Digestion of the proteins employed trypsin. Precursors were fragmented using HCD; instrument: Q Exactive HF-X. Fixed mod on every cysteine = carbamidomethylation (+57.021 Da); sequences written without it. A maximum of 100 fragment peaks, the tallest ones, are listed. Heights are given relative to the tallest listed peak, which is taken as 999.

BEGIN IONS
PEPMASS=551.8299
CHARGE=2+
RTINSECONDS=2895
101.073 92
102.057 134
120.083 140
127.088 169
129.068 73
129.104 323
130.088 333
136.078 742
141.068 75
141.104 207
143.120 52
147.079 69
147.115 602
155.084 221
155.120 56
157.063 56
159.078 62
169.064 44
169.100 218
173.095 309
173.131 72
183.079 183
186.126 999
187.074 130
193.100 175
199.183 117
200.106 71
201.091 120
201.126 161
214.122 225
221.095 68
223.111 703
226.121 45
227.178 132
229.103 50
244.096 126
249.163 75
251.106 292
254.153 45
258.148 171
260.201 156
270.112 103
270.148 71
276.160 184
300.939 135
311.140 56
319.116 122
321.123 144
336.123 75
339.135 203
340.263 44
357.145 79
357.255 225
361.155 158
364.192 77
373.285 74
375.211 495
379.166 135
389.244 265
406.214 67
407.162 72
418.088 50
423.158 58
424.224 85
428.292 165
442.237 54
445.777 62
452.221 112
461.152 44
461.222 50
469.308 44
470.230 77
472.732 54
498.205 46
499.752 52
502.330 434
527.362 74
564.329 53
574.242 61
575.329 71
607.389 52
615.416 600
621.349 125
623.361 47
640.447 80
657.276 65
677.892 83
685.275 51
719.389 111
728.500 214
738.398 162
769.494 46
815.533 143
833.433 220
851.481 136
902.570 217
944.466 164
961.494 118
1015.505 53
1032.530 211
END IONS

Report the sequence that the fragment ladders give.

Precursor m/z 551.8299 at 2+ works out to 1101.645 Da neutral mass.

The y series is read from the C-terminus and starts from water plus a proton (19.018):
y1 147.115: +128.097 = K
y2 276.160: +129.045 = E
y3 389.244: +113.084 = L/I
y4 502.330: +113.086 = L/I
y5 615.416: +113.086 = L/I
y6 728.500: +113.084 = L/I
y7 815.533: +87.033 = S
y8 902.570: +87.037 = S
Delta (MH+ - last y): 200.08 = a mass that would fit A + E

Partial sequence: [200.08 Da]SSLLLLEK. Read L as L or I.

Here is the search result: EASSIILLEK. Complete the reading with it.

200.08 Da is EA, whose residues add up to 200.080.
The whole peptide comes to 1101.628 Da, against 1101.645 measured.

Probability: 99%
Interpreted peaks:
147.115 y1
615.416 y5
502.330 y4
130.088 y1-NH3
129.104 y1-H2O
173.095 a2
389.244 y3
902.570 y8
728.500 y6
276.160 y2
183.079 b2-H2O
258.148 y2-H2O
815.533 y7
102.057 a1
201.091 b2
270.112 b3-H2O
357.145 b4-H2O
470.230 b5-H2O
340.263 internal-IIL
469.308 internal-ILLE
Probable co-eluting peptide: EGLLNDDKELVAPIK [z=3] - b2 187.074, y2 260.201, y3 357.255, y4 428.292, y5 527.362, y6 640.447, y7 769.494